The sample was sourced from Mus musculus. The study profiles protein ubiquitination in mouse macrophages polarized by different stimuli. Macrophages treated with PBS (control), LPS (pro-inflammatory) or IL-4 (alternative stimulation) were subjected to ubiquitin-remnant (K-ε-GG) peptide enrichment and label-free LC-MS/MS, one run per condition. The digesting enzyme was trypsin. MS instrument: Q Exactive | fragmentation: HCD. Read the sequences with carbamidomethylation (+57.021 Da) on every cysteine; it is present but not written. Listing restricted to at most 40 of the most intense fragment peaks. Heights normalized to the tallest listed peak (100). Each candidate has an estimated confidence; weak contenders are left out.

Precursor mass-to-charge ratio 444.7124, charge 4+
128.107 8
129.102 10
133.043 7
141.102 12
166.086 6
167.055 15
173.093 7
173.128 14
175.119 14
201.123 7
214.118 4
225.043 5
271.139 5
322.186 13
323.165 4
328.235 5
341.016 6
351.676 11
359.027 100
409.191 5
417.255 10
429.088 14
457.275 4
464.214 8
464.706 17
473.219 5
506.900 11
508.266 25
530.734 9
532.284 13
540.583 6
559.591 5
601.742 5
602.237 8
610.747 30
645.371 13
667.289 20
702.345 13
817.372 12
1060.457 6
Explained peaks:
y1	175.119
y2	322.186
y3	508.266
y4^2+	323.165
y5	702.345
y5^2+	351.676
y6	817.372
y6^2+	409.191
y7^2+	473.219
y8	1060.457
y8^2+	530.734
y9^2+	610.747
y10^2+	667.289
y12^3+	559.591
b2	201.123
y7-H2O^2+	464.214
y7-NH3^2+	464.706
y9-H2O^2+	601.742
y9-NH3^2+	602.237
a2	173.128
int. TK(gg)I	457.275
imm C(cam)	133.043
Top hit: VTK(gg)ICDQDGHWFR 99%
PTMs: a diglycine remnant of ubiquitin on K3
Calculated mass: 1774.8209 Da
Intensity explained: 49%
Bonds covered: 12 of 12
From protein: Calcitonin gene-related peptide type 1 receptor (Calcrl, Q9R1W5)
Residues: 100-112
Stretches of unproven order: none